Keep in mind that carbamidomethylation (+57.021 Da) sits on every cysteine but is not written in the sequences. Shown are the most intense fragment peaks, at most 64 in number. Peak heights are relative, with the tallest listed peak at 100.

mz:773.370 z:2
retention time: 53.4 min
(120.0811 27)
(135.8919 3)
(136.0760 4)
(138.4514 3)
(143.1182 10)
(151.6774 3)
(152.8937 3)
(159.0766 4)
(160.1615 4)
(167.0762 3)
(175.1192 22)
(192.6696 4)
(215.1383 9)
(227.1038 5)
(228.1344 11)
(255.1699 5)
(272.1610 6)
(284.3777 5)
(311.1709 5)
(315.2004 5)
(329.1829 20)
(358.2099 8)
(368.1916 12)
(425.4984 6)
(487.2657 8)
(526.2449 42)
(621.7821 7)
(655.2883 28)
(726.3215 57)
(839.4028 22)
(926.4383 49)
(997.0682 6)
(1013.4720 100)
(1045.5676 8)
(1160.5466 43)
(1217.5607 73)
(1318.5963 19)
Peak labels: 120.08 [imm. F]; 136.08 [imm. Y]; 159.08 [int TG]; 175.12 [y1+]; 215.14 [int LT]; 228.13 [b3+]; 272.16 [int GLT]; 311.17 [b4-H2O+]; 329.18 [b4+]; 368.19 [b5-H2O+]; 526.24 [y4+]; 655.29 [y5+]; 726.32 [y6+]; 839.40 [y7+]; 926.44 [y8+]; 1013.47 [y9+]; 1160.55 [y10+]; 1217.56 [y11+]; 1318.60 [y12+]
Interpretation: GGLTGFSSLAEGYMR
How sure: 0.99
Mods: none | Theoretical neutral mass: 1544.7293 Da | Intensity explained: 85% | Bond coverage: 10 of 14 | Source protein: Protein FAM221A (FAM221A, A4D161) | Residues: 192-206 | Taxon: Homo sapiens | Precursor neutral mass: 1544.725 Da | Residues the ladder does not order: G1-L3, G12-M14

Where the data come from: Sample organism: Homo sapiens. Peptide fragmentation: HCD.